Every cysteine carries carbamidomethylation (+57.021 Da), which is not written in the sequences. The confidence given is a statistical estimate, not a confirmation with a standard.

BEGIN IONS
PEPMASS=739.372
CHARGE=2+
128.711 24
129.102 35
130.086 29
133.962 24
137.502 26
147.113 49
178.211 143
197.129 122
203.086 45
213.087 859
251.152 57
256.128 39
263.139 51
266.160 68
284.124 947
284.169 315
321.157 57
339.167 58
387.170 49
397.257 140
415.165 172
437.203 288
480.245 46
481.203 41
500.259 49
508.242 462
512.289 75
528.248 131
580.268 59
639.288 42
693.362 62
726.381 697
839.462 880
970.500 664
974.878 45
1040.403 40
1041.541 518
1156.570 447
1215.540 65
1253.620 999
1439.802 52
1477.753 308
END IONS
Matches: {"[Gln->pyro-Glu]-QIPDAMLVDDLHK": "75%", "[Gln->pyro-Glu]-QIPDAMLVDDIHK": "25%"}
The sequence fits with Ile and with Leu.
Annotation (first sequence): {"y11": 1253.620, "int PDA": 284.124, "y7": 839.462, "int PD": 213.087, "y6": 726.381, "y8": 970.500, "y9": 1041.541, "b5": 508.242, "y10": 1156.570, "y2": 284.169, "b4": 437.203, "int PDAM": 415.165, "y3": 397.257, "int PDAML": 528.248, "a2": 197.129, "y4": 512.289, "y2-18": 266.160, "int LH": 251.152, "y1": 147.113, "a5": 480.245, "int AM": 203.086, "b6": 639.288, "int DDLH": 481.203, "y1-18": 129.102, "y1-17": 130.086}

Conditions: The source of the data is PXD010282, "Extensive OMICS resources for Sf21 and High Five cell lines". Species listed for the study: Spodoptera frugiperda and Trichoplusia ni. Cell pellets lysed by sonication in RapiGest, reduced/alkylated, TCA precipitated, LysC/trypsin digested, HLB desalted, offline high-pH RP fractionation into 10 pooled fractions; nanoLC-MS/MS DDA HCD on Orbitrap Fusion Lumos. Recorded for this sample: strain: High Five; material: cells; extract: tryptic peptides, high pH reversed-phase prefractionated; method: MaxQuant Andromeda peak list, HCD FTMS. Digestion protease: trypsin. Where isotope peaks gave a fragment's charge, it was converted to its singly charged m/z.